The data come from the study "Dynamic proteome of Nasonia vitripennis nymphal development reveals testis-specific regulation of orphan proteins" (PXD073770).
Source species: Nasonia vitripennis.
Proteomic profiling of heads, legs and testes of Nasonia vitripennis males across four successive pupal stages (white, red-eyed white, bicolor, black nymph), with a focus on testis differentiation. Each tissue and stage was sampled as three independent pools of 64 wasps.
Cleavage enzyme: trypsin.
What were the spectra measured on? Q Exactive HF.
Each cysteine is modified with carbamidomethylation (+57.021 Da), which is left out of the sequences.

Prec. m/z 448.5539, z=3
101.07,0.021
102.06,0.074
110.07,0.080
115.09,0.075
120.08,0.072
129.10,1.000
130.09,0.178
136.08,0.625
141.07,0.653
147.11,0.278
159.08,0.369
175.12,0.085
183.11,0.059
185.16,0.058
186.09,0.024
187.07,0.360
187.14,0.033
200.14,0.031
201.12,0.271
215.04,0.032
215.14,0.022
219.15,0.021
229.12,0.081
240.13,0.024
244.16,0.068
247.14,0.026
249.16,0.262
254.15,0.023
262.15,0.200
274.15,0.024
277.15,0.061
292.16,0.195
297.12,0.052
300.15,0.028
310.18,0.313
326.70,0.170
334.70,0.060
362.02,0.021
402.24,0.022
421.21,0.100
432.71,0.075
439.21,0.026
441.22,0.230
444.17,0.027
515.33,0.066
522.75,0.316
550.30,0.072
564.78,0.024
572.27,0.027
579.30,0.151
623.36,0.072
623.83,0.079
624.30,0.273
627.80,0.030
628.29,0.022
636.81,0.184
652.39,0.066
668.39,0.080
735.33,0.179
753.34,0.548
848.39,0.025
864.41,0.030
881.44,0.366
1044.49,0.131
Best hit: ADLYKEGQEYK (99%)
Elemental formula: C60H90N14O21; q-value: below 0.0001; Protein: Uncharacterized protein (100118565, A0A7M6UW47); Protein positions: 56-66; Taxon: Nasonia vitripennis
Fragment matches:
mz,ion
147.11,y(1) +K
310.18,y(2) +Y
439.21,y(3) +E
624.30,y(5) +GQ
753.34,y(6) +E
881.44,y(7) +K
441.22,y(7)^2
1044.49,y(8) +Y
522.75,y(8)^2
579.30,y(9)^2 +L
636.81,y(10)^2 +D
187.07,b(2) +AD
300.15,b(3) +L
129.10,y(1)-H2O
130.09,y(1)-NH3
292.16,y(2)-H2O
421.21,y(3)-H2O
735.33,y(6)-H2O
864.41,y(7)-NH3
432.71,y(7)-NH3^2
627.80,y(10)-H2O^2
628.29,y(10)-NH3^2
159.08,a(2)
186.09,int. GQ
201.12,int. DL-CO
229.12,int. DL
249.16,int. LY-CO
277.15,int. LY
444.17,int. EGQE
101.07,Q immonium
102.06,E immonium
136.08,Y immonium